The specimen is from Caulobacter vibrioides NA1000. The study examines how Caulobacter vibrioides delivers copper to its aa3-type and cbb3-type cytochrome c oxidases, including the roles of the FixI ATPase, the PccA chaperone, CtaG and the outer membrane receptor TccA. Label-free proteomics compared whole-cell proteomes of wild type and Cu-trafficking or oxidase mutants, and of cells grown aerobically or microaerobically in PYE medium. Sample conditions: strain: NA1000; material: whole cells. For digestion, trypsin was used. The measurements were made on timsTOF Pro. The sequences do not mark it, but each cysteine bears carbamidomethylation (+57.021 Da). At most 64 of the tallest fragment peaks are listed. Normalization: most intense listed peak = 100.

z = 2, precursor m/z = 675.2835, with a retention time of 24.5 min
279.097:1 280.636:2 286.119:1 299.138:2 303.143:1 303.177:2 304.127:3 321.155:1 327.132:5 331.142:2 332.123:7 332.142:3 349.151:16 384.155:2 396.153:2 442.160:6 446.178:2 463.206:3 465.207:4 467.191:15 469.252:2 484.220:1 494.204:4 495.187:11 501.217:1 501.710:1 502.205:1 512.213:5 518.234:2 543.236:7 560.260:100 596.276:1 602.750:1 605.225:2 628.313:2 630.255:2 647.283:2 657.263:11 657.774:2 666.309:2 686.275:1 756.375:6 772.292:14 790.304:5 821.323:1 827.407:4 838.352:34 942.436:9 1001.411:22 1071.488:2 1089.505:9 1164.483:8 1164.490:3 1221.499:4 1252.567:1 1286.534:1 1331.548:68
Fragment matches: {"303.177": "y2", "463.206": "y3", "560.260": "y4", "838.352": "y6", "1001.411": "y7", "501.217": "y7(2+)", "1164.483": "y8", "1221.499": "y9", "349.151": "b3", "512.213": "b4", "790.304": "b6", "446.178": "y3-17", "543.236": "y4-17", "821.323": "y6-17", "331.142": "b3-18", "332.123": "b3-17", "494.204": "b4-18", "495.187": "b4-17", "657.263": "b5-18", "772.292": "b6-18", "321.155": "a3", "484.220": "a4", "279.097": "int. YD", "299.138": "int. YY-28", "327.132": "int. YY", "384.155": "int. GYY", "442.160": "int. YYD", "605.225": "int. YYYD"}
Possible sequences:
#1 QGYYYDPCQR (almost certain)
Mods: only the fixed ones
Molecular formula: C59H80N16O19S
Calculated monoisotopic mass: 1348.5506 Da
Mass error: +1.3 ppm
Explained intensity: 65%
Neutral mass: 1348.552 Da
Residues whose order the peaks leave open: Y5-D6, Q9-R10